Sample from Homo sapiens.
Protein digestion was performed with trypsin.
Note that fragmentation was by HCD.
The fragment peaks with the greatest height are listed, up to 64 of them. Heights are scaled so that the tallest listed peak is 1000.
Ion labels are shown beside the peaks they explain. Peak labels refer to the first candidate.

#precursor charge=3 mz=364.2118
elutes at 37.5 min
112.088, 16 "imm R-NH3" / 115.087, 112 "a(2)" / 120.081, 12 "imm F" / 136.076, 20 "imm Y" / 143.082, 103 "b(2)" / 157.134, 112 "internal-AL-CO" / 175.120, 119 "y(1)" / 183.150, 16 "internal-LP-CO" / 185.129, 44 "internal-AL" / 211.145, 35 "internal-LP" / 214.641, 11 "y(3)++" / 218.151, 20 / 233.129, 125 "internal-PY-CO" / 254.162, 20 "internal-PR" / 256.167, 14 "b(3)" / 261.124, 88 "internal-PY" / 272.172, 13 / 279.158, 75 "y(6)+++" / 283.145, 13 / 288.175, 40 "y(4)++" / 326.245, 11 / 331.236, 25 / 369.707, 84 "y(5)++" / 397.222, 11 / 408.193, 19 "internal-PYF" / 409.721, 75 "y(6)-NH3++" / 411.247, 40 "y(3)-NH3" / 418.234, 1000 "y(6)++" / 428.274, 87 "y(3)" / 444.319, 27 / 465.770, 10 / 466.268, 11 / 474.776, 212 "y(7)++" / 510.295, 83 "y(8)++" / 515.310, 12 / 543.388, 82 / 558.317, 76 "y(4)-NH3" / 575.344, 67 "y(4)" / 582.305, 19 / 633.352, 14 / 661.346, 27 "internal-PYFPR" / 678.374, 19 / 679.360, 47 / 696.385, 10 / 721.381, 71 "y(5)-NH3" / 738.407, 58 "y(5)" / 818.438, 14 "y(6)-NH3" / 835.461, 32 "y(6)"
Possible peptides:
* AALPYFPRR, probability 99%
Molecular formula: C52H79N15O11; Calculated mass: 1089.6083 Da; Mass error: +4.8 ppm; Intensity explained: 89%; Order not fixed by the main ion series: P7-R8